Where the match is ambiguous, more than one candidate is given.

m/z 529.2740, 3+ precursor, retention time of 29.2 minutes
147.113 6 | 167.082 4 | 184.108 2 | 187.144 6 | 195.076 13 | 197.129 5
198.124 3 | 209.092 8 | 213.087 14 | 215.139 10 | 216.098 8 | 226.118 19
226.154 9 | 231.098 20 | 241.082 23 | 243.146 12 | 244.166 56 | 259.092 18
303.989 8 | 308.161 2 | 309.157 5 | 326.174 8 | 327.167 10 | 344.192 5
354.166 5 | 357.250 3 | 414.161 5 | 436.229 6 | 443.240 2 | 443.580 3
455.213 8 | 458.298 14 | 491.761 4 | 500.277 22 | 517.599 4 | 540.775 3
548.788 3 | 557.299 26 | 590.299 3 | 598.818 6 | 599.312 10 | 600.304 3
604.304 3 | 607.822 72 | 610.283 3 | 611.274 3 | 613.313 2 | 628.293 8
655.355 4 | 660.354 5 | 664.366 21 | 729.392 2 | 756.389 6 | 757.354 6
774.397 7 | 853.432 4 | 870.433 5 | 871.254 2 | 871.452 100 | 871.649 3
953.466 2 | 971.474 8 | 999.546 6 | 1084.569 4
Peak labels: 147.113 is y1 | 244.166 is y2 | 357.250 is y3 | 458.298 is y4 | 660.354 is y6 | 774.397 is y7 | 871.452 is y8 | 436.229 is y8^2+ | 999.546 is y9 | 500.277 is y9^2+ | 557.299 is y10^2+ | 607.822 is y11^2+ | 664.366 is y12^2+ | 259.092 is b2 | 226.154 is y2-18 | 756.389 is y7-18 | 491.761 is y9-17^2+ | 548.788 is y10-17^2+ | 598.818 is y11-18^2+ | 599.312 is y11-17^2+ | 655.355 is y12-18^2+ | 241.082 is b2-18 | 354.166 is b3-18 | 455.213 is b4-18 | 231.098 is a2 | 187.144 is int IT-28 | 197.129 is int IT-18 | 215.139 is int IT | 216.098 is int TN | 243.146 is int NK | 344.192 is int TNK | 414.161 is int PNSD | 628.293 is int PNSDTL
Suggested sequence: EEITNKPNSDTLPK (0.99)
PTMs: none
Chemical formula: C67H112N18O26
Explained intensity: 76%
Bonds covered: 11 of 13
Protein: Family with sequence similarity 114 member A1 (FAM114A1, A0A3Q1NHI6)
Residues: 73-86
Species: Bos taurus
Observed mass: 1584.800 Da

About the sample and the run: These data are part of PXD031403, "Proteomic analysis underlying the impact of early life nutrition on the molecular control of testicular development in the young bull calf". The sample derives from Bos taurus. Sample conditions: material: testes parenchyma. Peptides were generated by digestion with trypsin. Spectra were acquired by HCD fragmentation; the instrument was Q Exactive.